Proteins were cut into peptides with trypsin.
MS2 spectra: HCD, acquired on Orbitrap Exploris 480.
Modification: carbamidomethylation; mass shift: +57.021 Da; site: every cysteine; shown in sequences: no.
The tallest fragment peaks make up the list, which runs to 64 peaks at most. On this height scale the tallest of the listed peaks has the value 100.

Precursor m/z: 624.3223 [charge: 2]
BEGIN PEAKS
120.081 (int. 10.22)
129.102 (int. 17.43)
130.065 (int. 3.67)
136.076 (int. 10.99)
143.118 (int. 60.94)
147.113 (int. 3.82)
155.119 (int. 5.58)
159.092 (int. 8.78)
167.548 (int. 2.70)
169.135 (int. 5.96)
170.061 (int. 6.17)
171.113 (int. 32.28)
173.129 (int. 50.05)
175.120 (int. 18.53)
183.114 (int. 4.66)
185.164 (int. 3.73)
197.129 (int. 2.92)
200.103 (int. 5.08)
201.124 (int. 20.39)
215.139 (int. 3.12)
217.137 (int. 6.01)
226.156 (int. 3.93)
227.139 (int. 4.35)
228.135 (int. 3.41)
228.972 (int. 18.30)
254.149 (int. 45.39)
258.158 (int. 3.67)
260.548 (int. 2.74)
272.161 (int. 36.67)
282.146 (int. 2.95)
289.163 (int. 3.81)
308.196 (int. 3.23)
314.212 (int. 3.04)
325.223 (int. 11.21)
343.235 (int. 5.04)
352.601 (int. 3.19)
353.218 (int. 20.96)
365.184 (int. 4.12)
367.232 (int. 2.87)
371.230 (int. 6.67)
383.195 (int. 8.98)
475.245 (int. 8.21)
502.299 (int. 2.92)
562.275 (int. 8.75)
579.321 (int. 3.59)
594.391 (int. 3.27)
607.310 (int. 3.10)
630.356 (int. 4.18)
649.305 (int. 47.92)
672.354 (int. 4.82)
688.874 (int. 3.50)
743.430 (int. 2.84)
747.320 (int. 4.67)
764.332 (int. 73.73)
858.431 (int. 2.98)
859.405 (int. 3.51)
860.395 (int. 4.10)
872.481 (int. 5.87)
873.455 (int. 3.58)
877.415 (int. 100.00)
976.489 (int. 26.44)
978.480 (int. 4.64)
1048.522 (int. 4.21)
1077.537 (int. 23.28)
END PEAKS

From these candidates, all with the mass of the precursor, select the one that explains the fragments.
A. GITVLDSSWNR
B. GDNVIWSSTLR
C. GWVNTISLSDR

Answer: A, GITVLDSSWNR. Matched ions (b and y): 12 for A, 2 for B and 1 for C.

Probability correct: 0.99
Ions assigned: [(143.118, "a2"), (159.092, "immonium W"), (171.113, "b2"), (173.129, "int TV-CO"), (175.120, "y1"), (183.114, "int TV-H2O"), (197.129, "int IT-H2O"), (201.124, "int TV"), (215.139, "int IT"), (254.149, "b3-H2O"), (272.161, "b3"), (289.163, "y2"), (343.235, "a4"), (353.218, "b4-H2O"), (371.230, "b4"), (475.245, "y3"), (562.275, "y4"), (649.305, "y5"), (764.332, "y6"), (859.405, "y7-H2O"), (860.395, "y7-NH3"), (877.415, "y7"), (976.489, "y8"), (1077.537, "y9")]